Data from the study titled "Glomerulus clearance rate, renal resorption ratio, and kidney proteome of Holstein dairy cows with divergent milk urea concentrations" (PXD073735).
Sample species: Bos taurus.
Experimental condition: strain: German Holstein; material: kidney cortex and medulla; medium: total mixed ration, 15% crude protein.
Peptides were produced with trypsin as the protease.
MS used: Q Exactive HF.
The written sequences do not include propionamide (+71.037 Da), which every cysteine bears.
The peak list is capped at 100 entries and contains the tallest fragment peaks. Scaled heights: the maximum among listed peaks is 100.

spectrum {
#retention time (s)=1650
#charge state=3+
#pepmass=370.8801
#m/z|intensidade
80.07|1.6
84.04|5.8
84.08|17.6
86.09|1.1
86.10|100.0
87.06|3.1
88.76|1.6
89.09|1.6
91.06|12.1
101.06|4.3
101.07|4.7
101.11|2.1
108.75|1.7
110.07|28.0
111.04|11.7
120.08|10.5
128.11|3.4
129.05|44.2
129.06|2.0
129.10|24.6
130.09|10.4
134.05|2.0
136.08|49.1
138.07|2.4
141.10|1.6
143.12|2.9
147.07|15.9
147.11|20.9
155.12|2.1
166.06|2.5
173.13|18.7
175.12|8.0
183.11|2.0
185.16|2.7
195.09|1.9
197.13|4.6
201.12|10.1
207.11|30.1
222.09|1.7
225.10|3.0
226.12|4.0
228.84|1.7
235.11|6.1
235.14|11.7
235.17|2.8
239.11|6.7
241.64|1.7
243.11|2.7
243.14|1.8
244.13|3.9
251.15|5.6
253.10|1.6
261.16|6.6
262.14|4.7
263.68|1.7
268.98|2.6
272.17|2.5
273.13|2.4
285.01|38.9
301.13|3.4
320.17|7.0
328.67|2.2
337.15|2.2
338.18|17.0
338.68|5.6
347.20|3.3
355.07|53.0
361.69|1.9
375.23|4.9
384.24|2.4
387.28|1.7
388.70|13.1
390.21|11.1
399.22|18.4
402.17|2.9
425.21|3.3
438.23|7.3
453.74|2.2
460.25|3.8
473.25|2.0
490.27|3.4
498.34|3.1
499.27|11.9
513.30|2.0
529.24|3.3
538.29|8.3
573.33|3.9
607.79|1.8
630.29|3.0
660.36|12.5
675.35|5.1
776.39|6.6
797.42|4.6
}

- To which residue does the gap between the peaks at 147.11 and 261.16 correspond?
  Observed 114.05, residue mass 114.04, matched to asparagine (N).

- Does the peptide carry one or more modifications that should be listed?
  None to report.

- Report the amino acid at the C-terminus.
  Lysine, symbol K.

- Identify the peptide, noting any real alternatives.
  LSLHSLAQNK
Est. probability: 0.99

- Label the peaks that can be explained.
  Imm-Q-NH3	84.04
Imm-K-NH3	84.08
Imm-L/I	86.10
Imm-N	87.06
Imm-Q	101.07
Imm-K	101.11
Imm-H	110.07
y1-H2O	129.10
y1-NH3	130.09
y1	147.11
a2	173.13
b2-H2O	183.11
b2	201.12
y2-NH3	244.13
y2	261.16
internal SLH-H2O	320.17
internal SLH	338.18
y7-H2O 2+	390.21
y7 2+	399.22
internal SLHS	425.21
y4	460.25
y9-H2O 2+	490.27
y9 2+	499.27
b5	538.29
y5	573.33
y6	660.36
y7	797.42

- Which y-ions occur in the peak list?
  y1, y2, y4, y5, y6, y7 and y9.

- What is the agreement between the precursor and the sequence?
  Calculation gives m/z 370.8804, hence an error of -0.8 ppm.